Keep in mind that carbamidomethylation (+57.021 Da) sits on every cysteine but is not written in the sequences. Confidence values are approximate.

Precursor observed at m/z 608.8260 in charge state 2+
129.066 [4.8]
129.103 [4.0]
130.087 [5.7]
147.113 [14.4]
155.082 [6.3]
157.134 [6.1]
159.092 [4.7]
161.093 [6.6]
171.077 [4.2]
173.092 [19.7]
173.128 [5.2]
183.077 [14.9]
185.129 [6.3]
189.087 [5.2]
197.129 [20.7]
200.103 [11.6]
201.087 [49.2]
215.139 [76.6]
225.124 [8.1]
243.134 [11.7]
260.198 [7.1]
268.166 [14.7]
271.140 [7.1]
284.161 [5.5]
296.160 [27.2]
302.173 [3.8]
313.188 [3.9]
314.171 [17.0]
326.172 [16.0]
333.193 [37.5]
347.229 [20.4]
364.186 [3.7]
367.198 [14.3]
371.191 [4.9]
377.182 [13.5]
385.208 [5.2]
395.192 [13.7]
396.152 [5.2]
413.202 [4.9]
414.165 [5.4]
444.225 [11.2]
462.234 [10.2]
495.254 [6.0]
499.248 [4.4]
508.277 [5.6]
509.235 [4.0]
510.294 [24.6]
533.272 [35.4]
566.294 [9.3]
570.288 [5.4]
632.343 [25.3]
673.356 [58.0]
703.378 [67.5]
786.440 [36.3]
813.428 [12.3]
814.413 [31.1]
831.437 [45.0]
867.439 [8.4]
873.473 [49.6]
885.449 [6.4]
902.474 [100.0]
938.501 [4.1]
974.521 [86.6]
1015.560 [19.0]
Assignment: EITSLYYSIK - confident
Chemical formula: C57H89N11O18
Explained intensity: 38%
Bond coverage: 8 of 9
Precursor neutral mass: 1215.637 Da
Explained peaks: 974.521 y8, 215.139 a2, 673.356 y5, 873.473 y7, 786.440 y6, 510.294 y4, 347.229 y3, 326.172 b3-H2O, 147.113 y1, 243.134 b2, 225.124 b2-H2O, 260.198 y2, 130.087 y1-NH3, 284.161 int. ITS-H2O, 414.165 int. YYS, 385.208 y6-NH3(2+), 413.202 b4-H2O, 129.103 y1-H2O, 302.173 int. ITS, 364.186 int. SLY
Further peaks fit a co-eluting peptide: EAIAQAVAEWK (2+, m/z 608.32): 201.087 b2, 314.171 b3, 333.193 y2, 462.234 y3, 533.272 y4, 632.343 y5, 703.378 y6, 831.437 y7, 902.474 y8, 1015.560 y9

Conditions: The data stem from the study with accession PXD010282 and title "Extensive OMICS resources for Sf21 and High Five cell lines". Species in the dataset: Spodoptera frugiperda and Trichoplusia ni. Experimental condition: strain: High Five; material: cells; extract: tryptic peptides, high pH reversed-phase prefractionated; method: MaxQuant Andromeda peak list, HCD FTMS. Protease: trypsin. Processing: isotope clusters collapsed and converted to charge 1; other peaks left as measured.